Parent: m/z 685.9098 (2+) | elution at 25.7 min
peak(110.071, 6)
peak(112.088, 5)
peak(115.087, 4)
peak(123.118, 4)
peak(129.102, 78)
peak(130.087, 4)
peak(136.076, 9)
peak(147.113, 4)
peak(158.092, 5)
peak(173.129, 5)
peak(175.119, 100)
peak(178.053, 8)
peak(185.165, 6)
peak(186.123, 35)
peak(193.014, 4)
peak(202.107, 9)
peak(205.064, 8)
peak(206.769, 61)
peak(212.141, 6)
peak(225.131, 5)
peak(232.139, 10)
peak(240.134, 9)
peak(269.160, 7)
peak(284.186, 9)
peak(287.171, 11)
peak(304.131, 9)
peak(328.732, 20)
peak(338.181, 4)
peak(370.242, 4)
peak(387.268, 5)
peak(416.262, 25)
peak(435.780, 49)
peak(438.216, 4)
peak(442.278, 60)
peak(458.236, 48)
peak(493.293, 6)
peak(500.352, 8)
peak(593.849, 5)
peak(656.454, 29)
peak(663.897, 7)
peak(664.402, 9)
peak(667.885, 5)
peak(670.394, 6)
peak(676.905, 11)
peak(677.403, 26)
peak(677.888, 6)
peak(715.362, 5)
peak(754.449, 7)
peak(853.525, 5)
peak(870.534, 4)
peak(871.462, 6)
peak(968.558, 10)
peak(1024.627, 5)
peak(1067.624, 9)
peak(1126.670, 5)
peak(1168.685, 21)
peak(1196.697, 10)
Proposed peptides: {"GKTVDVDRIIVR": "99%"}
PTMs: none; Molecular formula: C59H107N19O18; Mass error: +0.7 ppm; Bond coverage: 8 of 11; Precursor neutral mass: 1369.805 Da; Order taken from the database: G1-K2, V6-D7, I10-V11
Marked peaks: 175.119 (y1) | 435.780 (y7 2+) | 186.123 (b2) | 656.454 (y5) | 677.403 (prec-NH3 2+) | 676.905 (prec-H2O 2+) | 287.171 (b3) | 1196.697 (b11) | 968.558 (y8-NH3) | 1067.624 (y9-NH3) | 500.352 (y4) | 754.449 (y6-NH3) | 269.160 (b3-H2O) | 493.293 (y8 2+) | 871.462 (b8) | 715.362 (b7) | 853.525 (y7-NH3) | 112.088 (immonium R-NH3) | 387.268 (y3) | 158.092 (y1-NH3) | 370.242 (y3-NH3)

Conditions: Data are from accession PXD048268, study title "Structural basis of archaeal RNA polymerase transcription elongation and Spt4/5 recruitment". Organism of origin: Pyrococcus furiosus. Recorded for this sample: material: His-tag affinity eluate from cell lysate; genotype: His-tagged rpoD (RNA polymerase subunit D); treatment: pulldown bait: His-tagged RNA polymerase; time: 12 hours growth; medium: half-strength SME with yeast extract, peptone, pyruvate; setting: 95 °C, anaerobic. Proteolysis: trypsin. The mass spectrometer used for acquisition was Q Exactive HF.